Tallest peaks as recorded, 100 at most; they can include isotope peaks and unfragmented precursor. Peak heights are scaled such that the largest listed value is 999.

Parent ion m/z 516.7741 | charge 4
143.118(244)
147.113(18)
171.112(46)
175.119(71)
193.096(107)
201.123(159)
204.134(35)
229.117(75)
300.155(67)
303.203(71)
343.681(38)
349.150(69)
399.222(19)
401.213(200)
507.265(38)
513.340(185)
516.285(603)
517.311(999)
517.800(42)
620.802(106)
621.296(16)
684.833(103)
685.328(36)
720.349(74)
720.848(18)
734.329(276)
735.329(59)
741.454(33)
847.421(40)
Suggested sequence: GIEVIIAGAGGAAHLPGMC(cam)AAK
How sure: strong, 90%
Could also be: nothing close
Chemical formula: C89H150N26O26S2
Explained intensity: 34%
Backbone bonds with an ion: 9 of 21
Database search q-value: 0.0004
Protein: N5-carboxyaminoimidazole ribonucleotide mutase (purE, Q88C47)
Species: Pseudomonas putida
Measured neutral mass: 2063.067 Da
Order not shown by the fragments: G1-I2, G8-A9, G10-H14, P16-A21
Ion assignments:
m/z 143.12: a2
m/z 147.11: y1
m/z 171.11: b2
m/z 201.12: y2-NH3
m/z 229.12: internal EV
m/z 300.16: b3
m/z 399.22: b4
m/z 620.80: y13 2+
m/z 684.83: y15 2+
m/z 720.35: y16 2+
m/z 720.85: y16 2+ isotope
m/z 734.33: y7
m/z 735.33: y7 isotope
m/z 847.42: y8

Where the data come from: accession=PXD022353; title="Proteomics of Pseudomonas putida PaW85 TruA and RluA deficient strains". The analysed material came from Pseudomonas putida KT2440. Sample details: strain: PaW85 (KT2440 isogenic); material: whole cells; genotype: wild type; medium: M9 glucose + casamino acids; time: mid-log phase. Digestion was done with trypsin. Measured on LTQ Orbitrap XL.